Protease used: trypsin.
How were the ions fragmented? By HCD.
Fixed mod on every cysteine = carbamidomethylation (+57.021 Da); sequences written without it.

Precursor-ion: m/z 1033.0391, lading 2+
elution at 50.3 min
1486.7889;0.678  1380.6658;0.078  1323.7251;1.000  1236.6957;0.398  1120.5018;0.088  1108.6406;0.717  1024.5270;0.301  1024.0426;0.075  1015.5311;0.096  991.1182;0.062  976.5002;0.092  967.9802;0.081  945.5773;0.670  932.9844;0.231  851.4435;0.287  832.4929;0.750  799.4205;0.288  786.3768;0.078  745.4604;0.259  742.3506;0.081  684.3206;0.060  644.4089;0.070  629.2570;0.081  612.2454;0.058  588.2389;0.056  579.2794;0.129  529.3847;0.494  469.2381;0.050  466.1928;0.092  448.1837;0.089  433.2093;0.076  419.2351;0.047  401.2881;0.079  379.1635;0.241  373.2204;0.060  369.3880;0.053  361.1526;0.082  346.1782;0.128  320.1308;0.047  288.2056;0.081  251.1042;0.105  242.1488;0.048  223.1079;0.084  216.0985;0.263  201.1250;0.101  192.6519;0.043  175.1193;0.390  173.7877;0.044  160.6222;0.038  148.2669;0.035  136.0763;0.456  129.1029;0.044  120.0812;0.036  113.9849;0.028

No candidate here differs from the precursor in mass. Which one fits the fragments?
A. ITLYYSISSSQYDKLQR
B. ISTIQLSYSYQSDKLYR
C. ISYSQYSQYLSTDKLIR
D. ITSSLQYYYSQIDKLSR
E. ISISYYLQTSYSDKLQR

C, that is, ISYSQYSQYLSTDKLIR.

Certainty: very strong
What each peak is: 136.0763 imm. Y, 175.1193 y1, 201.1250 b2, 216.0985 int SQ, 223.1079 int SY-28, 251.1042 int SY, 288.2056 y2, 346.1782 b3-18, 361.1526 int YSQ-18, 379.1635 int YSQ, 401.2881 y3, 433.2093 b4-18, 466.1928 int SYSQ, 529.3847 y4, 579.2794 b5, 644.4089 y5, 742.3506 b6, 745.4604 y6, 799.4205 y13-17^2, 832.4929 y7, 851.4435 y14^2, 932.9844 y15^2, 945.5773 y8, 967.9802 y16-17^2, 976.5002 y16^2, 1024.0426 precursor-18^2, 1024.5270 precursor-17^2, 1108.6406 y9, 1120.5018 b9, 1236.6957 y10, 1323.7251 y11, 1486.7889 y12